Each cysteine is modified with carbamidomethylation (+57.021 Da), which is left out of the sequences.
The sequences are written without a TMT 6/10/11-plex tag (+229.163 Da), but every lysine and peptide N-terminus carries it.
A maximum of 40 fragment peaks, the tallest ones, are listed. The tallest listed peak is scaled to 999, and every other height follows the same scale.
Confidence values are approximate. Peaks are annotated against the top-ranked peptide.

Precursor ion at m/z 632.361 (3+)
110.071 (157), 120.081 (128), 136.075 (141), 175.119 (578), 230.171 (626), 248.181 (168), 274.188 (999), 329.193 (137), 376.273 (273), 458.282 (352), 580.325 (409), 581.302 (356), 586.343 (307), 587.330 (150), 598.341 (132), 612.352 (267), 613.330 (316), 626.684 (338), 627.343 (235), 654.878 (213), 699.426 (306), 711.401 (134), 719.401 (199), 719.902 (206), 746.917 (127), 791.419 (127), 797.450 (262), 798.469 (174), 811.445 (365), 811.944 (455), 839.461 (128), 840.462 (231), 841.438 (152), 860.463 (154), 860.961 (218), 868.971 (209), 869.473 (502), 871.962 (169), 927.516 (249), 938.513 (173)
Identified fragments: y(1) +R = 175.12 | y(2) +V = 274.19 | y(9)++ = 654.88 | y(10)++ +E = 719.40 | b(2) +LD = 458.28 | b(3) +E = 587.33 | b(8)++ = 711.40 | b(9)++ +A = 746.92 | b(10)++ +E = 811.45 | precursor-NH3+++ = 626.68 | tag ion = 230.17 | y(10)++ M+1 = 719.90 | b(10)++ M+1 = 811.94
Proposed peptide: LDEVKEQVAEVR with a sodium ion in place of a proton (+21.982 Da); the site is not settled
Confidence in the match: fairly high, 90%
Other contenders: none
Source protein: Apolipoprotein E (APOE, P02649) | Taxon: Homo sapiens | Neutral mass: 1894.061 Da

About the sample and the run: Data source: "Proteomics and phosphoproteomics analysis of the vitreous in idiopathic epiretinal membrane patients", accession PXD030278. The specimen is from Homo sapiens. Sample details: material: vitreous humor. The proteins underwent trypsin digestion. Setup: Orbitrap Exploris 480, HCD.